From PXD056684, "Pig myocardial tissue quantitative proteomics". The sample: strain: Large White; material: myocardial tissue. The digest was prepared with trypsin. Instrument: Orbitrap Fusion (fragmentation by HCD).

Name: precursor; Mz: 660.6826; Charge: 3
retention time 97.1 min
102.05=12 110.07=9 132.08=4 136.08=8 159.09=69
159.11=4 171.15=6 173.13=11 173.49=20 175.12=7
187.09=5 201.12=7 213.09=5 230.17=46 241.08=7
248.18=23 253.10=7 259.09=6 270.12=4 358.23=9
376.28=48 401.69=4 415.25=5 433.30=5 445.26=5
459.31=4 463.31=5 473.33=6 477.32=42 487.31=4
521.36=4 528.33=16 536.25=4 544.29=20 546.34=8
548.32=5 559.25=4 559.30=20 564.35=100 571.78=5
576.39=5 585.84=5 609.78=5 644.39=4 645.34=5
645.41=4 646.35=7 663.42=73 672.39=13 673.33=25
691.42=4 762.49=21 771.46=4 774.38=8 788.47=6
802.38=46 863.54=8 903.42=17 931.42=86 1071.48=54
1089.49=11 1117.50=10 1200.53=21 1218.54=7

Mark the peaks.
y1 +K(+229.16) at 376.28 | y2 +T at 477.32 | y3 +S at 564.35 | y4 +V at 663.42 | y5 +V at 762.49 | y6 +T at 863.54 | b1 +(+229.16)-Q at 358.23 | b2 +G at 415.25 | b3 +E at 544.29 | b4 +E at 673.33 | b5 +E at 802.38 | b6 +E at 931.42 | b7 +W at 1117.50 | b8 +T at 1218.54 | y2-H2O at 459.31 | y3-H2O at 546.34 | y4-H2O at 645.41 | b8-H2O at 1200.53 | a4 at 645.34 | a5 at 774.38 | a6 at 903.42 | int. TV-CO at 173.13 | int. TV at 201.12 | int. EE-H2O at 241.08 | int. EE at 259.09 | immonium E at 102.05 | immonium W at 159.09 | whole tag at 230.17

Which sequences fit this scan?
(+229.16)-QGEEEEWTVVSTK(+229.16) [0.99]